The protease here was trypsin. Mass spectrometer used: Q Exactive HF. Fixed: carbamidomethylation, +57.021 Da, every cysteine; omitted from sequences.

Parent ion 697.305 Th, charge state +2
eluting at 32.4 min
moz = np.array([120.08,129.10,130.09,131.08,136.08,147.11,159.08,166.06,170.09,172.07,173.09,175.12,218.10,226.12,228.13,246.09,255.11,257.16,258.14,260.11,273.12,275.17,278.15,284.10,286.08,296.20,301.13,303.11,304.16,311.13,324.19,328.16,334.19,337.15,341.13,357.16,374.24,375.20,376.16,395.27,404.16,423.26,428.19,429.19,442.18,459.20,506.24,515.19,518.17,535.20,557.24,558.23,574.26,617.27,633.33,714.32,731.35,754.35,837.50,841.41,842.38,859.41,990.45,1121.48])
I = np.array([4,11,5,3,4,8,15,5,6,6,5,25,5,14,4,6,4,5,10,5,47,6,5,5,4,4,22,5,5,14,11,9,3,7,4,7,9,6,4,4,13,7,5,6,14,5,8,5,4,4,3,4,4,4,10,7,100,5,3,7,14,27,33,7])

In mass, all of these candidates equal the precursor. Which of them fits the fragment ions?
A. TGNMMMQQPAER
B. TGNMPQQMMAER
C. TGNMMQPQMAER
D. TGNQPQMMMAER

C fits best. How many b and y ions match? 10 for A, 9 for B, 12 for C and 7 for D.

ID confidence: 99%
Assignments: 131.08 a2 | 159.08 b2 | 172.07 int(GN) | 175.12 y1 | 218.10 int(NM-CO) | 226.12 int(QP) | 246.09 int(NM) | 255.11 b3-H2O | 260.11 int(MQ) | 273.12 b3 | 303.11 int(GNM) | 304.16 y2 | 357.16 int(MQP) | 375.20 y3 | 376.16 a4 | 404.16 b4 | 428.19 int(PQMA) | 506.24 y4 | 518.17 b5-NH3 | 535.20 b5 | 557.24 int(PQMAE) | 617.27 y5-NH3 | 714.32 y6-NH3 | 731.35 y6 | 842.38 y7-NH3 | 859.41 y7 | 990.45 y8 | 1121.48 y9
Probably mixed in: YHQEPVHILMK, 2+, precursor 697.87. Ions: 147.11 y1 | 278.15 y2 | 301.13 b2 | 429.19 b3 | 558.23 b4 | 754.35 b6 | 837.50 y7